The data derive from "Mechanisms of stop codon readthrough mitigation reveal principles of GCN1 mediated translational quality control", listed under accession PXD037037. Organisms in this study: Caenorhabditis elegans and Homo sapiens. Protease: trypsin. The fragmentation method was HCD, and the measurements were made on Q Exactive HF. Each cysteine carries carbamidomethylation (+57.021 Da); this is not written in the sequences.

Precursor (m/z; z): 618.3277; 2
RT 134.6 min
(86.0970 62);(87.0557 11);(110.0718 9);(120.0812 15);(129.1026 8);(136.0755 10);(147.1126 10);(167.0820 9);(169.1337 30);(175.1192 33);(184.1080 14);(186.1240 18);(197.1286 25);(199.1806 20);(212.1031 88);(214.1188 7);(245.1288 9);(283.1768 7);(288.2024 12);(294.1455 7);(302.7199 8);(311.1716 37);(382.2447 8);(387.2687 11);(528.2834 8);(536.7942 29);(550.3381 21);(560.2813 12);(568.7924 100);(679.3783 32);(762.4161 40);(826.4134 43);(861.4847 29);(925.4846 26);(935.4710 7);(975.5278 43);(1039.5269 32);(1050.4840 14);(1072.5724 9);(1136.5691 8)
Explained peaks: 175.12 is y1, 288.20 is y2, 387.27 is y3, 550.34 is y4, 679.38 is y5, 826.41 is y6, 925.48 is y7, 1039.53 is y8, 1136.57 is y9, 568.79 is y9++, 197.13 is b2, 311.17 is b3, 762.42 is y6-CH4SO, 861.48 is y7-CH4SO, 975.53 is y8-CH4SO, 1072.57 is y9-CH4SO, 536.79 is y9-CH4SO++, 560.28 is y9-NH3++, 294.15 is b3-NH3, 169.13 is a2, 283.18 is a3, 184.11 is PN-CO internal, 186.12 is NV-CO internal, 212.10 is PN internal, 214.12 is NV internal, 86.10 is imm(L/I), 87.06 is imm(N), 136.08 is imm(Y)
Peptide: VPNVM[Oxidation]EYVIR, probability 99%
Modifications: oxidation on M5 | Elemental formula: C55H90N14O16S | Error: +2.3 ppm | Intensity explained: 86% | Bond coverage: 9 of 9 | Protein: GST N-terminal domain-containing protein (faxc-1, Q9NA74) | Neutral mass: 1234.641 Da | Residues the ladder does not order: none